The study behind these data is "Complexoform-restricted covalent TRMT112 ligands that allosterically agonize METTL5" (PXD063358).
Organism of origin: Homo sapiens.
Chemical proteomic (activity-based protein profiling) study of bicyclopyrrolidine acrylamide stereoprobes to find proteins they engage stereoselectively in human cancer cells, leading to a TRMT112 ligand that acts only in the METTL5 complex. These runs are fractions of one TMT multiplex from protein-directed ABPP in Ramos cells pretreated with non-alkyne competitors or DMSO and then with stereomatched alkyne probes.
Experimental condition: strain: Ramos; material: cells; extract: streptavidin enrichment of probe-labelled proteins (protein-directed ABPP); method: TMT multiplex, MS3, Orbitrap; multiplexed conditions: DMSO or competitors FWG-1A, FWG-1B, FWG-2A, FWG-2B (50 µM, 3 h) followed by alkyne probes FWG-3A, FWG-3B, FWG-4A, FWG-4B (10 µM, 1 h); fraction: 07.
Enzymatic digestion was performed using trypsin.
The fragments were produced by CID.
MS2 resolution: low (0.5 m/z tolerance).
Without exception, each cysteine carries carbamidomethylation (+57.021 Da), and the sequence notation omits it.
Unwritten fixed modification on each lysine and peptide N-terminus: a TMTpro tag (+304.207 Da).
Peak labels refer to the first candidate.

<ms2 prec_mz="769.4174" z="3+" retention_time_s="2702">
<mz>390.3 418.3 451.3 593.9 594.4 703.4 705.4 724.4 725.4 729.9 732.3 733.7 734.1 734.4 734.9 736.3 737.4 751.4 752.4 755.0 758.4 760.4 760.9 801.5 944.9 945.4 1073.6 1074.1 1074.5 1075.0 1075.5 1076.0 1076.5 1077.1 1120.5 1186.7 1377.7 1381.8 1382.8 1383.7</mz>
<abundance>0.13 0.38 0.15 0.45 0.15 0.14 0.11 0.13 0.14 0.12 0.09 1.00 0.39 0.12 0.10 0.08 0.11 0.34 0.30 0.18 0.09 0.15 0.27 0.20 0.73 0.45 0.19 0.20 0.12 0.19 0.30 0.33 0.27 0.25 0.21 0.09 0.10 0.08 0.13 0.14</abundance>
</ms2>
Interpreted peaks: 451.3 = y1 +K, 801.5 = y4 +PPR, 1186.7 = y8, 593.9 = y8^2, 944.9 = y15^2, 418.3 = b1 +L, 1120.5 = b8, 1377.7 = b11 +GSL, 390.3 = a1
Shortlist:
1. LPECGSGDGSLQPPRK	90%
Modifications: only the fixed ones; Calculated mass: 2305.2346 Da; Share of listed intensity explained: 27%; Bond coverage: 5 of 15; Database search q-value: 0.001; Protein: DNA-directed RNA polymerase, mitochondrial (POLRMT, O00411); Protein positions: 91-106; Order taken from the database: P2-D8, G9-L11, P13-R15